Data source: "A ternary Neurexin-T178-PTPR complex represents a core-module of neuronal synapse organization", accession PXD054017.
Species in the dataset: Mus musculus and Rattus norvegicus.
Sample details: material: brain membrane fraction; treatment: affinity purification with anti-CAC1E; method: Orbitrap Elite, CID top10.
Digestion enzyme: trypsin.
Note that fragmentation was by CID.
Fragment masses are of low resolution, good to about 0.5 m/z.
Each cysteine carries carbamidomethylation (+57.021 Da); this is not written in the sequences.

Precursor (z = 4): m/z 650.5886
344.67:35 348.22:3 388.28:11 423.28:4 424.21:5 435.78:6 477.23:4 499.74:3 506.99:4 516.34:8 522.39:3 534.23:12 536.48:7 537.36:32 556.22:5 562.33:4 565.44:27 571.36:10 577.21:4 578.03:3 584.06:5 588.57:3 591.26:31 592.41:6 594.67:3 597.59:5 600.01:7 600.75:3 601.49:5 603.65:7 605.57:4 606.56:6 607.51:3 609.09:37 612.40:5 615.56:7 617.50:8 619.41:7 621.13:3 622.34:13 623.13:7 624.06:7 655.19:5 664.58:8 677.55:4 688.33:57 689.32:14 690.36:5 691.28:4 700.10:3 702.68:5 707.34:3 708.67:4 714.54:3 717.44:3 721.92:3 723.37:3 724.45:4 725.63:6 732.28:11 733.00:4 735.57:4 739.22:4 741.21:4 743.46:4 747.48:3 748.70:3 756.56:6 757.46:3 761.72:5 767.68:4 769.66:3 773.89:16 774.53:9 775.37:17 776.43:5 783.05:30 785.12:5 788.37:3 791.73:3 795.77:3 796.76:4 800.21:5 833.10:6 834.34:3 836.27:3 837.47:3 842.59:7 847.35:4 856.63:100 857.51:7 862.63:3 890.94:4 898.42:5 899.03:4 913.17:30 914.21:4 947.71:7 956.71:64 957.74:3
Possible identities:
1. DLIPGRRPEFGGPATFLSPGGACAR - 90%
Mods: only the fixed ones
Monoisotopic mass: 2598.3125 Da
Precursor mass error: +4.9 ppm
Intensity explained: 54%
Cleavages seen: 7 of 24
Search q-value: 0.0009
Protein match: Capping protein inhibiting regulator of actin like (Cracdl, E9Q3M9)
Position in protein: 288-312
Species: Mus musculus
Observed mass: 2598.325 Da
Order taken from the database: D1-T15, A22-R25
Peak labels:
m/z 344.67: y7++
m/z 388.28: y3-H2O or y8++
m/z 477.23: y4
m/z 516.34: y5-H2O or b15-H2O+++
m/z 534.23: y5
m/z 571.36: b16+++
m/z 591.26: y6
m/z 592.41: y6 13C
m/z 609.09: b17+++
m/z 688.33: y7
m/z 689.32: y7 13C
m/z 732.28: b14++ or b22+++
m/z 773.89: b15-H2O++
m/z 775.37: y8
m/z 776.43: y8 13C
m/z 783.05: b15++
m/z 856.63: b16++
m/z 913.17: b17++
m/z 956.71: b18++